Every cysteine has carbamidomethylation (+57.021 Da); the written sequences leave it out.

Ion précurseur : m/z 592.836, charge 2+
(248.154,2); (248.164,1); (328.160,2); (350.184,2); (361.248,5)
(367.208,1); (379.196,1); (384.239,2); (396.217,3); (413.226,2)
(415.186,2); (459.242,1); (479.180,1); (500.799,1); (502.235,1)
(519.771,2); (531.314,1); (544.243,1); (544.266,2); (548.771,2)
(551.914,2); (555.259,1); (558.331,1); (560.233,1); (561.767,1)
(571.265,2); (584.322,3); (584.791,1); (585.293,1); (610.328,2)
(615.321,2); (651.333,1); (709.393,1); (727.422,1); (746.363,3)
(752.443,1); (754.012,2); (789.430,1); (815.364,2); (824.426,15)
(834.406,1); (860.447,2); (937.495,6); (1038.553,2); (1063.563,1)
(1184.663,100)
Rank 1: NLRPEVDITK (0.99)
Modifications: none; Elemental formula: C51H89N15O17; Theoretical neutral mass: 1183.6561 Da; Intensity explained: 72%; Bonds covered: 6 of 9; Neutral mass: 1183.657 Da; Cleavage: one end was not made by the enzyme
Assignments: y2+ = 248.164, y3+ = 361.248, b3-NH3+ = 367.208, b3+ = 384.239, y4-NH3+ = 459.242, precursor-NH3++ = 584.322, b5+ = 610.328, b6+ = 709.393, b7+ = 824.426, b8+ = 937.495, b9+ = 1038.553, precursor+ = 1184.663

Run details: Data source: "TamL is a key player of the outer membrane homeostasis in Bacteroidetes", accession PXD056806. Organism of origin: Flavobacterium johnsoniae. Recorded for this sample: medium: CYE medium. The sample was digested using trypsin. Data were collected on timsTOF Pro.